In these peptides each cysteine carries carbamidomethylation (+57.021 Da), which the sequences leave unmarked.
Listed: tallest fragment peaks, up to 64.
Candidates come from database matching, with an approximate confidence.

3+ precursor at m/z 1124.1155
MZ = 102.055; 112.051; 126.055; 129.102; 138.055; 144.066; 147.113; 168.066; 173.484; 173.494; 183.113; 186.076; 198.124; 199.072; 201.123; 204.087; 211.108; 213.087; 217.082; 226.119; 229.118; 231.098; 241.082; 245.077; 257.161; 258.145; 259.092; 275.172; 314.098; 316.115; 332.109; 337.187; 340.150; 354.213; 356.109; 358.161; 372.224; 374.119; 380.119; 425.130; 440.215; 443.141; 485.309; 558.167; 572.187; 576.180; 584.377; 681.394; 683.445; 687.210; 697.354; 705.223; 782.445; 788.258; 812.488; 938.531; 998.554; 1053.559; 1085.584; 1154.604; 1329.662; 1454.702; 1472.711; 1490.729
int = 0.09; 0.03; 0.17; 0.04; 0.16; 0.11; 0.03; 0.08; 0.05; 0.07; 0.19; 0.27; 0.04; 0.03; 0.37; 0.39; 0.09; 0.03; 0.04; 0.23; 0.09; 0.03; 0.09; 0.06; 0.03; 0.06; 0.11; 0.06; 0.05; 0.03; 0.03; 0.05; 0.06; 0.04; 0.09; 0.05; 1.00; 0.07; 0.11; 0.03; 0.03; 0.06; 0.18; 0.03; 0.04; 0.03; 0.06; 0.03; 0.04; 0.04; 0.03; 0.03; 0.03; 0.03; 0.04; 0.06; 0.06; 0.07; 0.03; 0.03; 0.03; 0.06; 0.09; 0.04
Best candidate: none found
Measured neutral mass: 3369.325 Da

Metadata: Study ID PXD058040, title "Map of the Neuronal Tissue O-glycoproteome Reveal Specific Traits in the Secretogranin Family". Organism(s): Homo sapiens. Sample details: strain: SH-SY5Y; material: conditioned culture medium (secretome); genotype: wild type; medium: serum-free RPMI. Digest: trypsin. The fragmentation method was HCD, and the measurements were made on Orbitrap Fusion.